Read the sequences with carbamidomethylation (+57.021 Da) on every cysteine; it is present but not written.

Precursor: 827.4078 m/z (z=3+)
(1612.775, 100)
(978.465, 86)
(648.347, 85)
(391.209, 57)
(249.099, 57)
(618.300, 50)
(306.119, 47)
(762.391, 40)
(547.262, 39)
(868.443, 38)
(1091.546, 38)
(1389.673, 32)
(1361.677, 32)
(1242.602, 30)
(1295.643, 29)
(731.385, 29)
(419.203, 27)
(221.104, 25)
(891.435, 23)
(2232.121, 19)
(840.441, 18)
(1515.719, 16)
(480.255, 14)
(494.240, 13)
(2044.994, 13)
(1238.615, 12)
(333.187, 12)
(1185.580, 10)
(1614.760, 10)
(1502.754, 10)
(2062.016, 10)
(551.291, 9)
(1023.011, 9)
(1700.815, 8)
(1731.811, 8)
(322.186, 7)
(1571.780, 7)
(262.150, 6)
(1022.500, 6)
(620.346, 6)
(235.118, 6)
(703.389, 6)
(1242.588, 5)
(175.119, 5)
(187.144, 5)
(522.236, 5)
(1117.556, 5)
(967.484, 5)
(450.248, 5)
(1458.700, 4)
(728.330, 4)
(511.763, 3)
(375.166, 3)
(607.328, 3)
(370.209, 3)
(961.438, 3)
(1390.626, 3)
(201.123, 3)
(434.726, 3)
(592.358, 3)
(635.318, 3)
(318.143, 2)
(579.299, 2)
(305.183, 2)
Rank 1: (-17.03)-QHGIQALHPGYGFLSENPAFASR (confidence 99%)
Elemental formula: C113H162N32O32; Calculated monoisotopic mass: 2479.2033 Da; Mass error: -0.7 ppm; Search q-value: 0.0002; Protein's organism: Verticillium dahliae; Precursor neutral mass: 2479.202 Da
What each peak is: 175.119 (y1), 262.150 (y2), 333.187 (y3), 480.255 (y4), 551.291 (y5), 648.347 (y6), 762.391 (y7), 891.435 (y8), 978.465 (y9), 1091.546 (y10), 1238.615 (y11), 1295.643 (y12), 1458.700 (y13), 1515.719 (y14), 1612.775 (y15), 967.484 (y18²⁺), 2062.016 (y19), 2232.121 (y21), 249.099 (b2), 306.119 (b3), 419.203 (b4), 547.262 (b5), 618.300 (b6), 731.385 (b7), 868.443 (b8), 434.726 (b8²⁺), 511.763 (b10²⁺), 1185.580 (b11), 1242.602 (b12), 1389.673 (b13), 1502.754 (b14), 961.438 (y9-NH3), 1731.811 (y16-H2O), 2044.994 (y19-NH3), 1571.780 (b15-H2O), 1700.815 (b16-H2O), 221.104 (a2), 391.209 (a4), 703.389 (a7), 1361.677 (a13), 201.123 (int(LS)), 235.118 (int(HP)), 318.143 (int(PGY)), 322.186 (int(ALH)), 370.209 (int(GIQA)), 375.166 (int(PGYG)), 450.248 (int(QALH)), 522.236 (int(PGYGF)), 635.318 (int(PGYGFL))

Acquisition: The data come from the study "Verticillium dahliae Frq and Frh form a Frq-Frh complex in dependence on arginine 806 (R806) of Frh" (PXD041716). Material from Verticillium dahliae JR2 was analysed. Conditions of this sample: strain: JR2; material: mycelium; medium: simulated xylem medium; time: 2 days; extract: GFP pull-down eluate. enzyme=trypsin. Instrument used: Q Exactive HF. Fragment m/z values are singly charged equivalents where a charge could be assigned, and as recorded otherwise.